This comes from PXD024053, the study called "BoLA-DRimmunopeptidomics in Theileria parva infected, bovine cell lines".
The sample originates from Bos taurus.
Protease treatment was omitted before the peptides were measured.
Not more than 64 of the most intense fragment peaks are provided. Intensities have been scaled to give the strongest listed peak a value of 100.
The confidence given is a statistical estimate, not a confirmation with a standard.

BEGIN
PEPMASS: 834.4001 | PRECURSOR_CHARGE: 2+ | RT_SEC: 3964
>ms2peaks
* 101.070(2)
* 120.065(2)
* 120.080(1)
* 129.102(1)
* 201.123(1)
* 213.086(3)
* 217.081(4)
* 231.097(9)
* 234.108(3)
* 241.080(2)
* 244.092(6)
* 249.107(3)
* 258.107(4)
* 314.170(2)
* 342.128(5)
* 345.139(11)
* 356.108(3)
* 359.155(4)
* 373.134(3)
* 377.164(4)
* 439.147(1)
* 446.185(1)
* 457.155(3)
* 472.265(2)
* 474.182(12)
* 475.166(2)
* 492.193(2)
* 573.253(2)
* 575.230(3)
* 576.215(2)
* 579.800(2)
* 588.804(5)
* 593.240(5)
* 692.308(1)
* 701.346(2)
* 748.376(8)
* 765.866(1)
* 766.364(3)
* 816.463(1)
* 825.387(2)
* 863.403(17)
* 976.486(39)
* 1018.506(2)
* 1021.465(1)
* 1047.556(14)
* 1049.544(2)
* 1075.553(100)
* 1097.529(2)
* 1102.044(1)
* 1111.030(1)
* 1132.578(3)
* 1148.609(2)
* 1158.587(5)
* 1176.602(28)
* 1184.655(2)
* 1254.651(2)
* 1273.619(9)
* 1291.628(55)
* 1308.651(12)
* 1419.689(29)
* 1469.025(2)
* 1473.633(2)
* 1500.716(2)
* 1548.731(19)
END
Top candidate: APFRFEDLVTDQET
Certainty: very high
Calculated mass: 1666.7839 Da
Source protein: CRTAM protein (CRTAM, A7YWT5)
Protein positions: 209-222
Observed mass: 1666.786 Da
Order not fixed by the main ion series: A1-R4, F5-E6
Fragment annotation: b9 at 1075.55; b11 at 1291.63; b8 at 976.49; b12 at 1419.69; b10 at 1176.60; b13 at 1548.73; b7 at 863.40; a9 at 1047.56; y4-H2O at 474.18; internal-TDQ at 345.14; y2-H2O at 231.10; b11-H2O at 1273.62; b6 at 748.38; internal-DQ at 244.09; b10-H2O at 1158.59; y5 at 593.24; b10++ at 588.80; y3 at 377.16; internal-TD at 217.08; y3-H2O at 359.16; internal-QE at 258.11; y5-H2O at 575.23; y2 at 249.11; internal-DQE at 373.13; y1 at 120.07; b10-H2O++ at 579.80; b4 at 472.27; imm(Q) at 101.07; a10 at 1148.61; y4 at 492.19; y4-NH3 at 475.17; parent-H2O++ at 825.39; y5-NH3 at 576.22; b12-H2O++ at 701.35; y6 at 692.31; internal-VT at 201.12; b13-H2O++ at 765.87; imm(F) at 120.08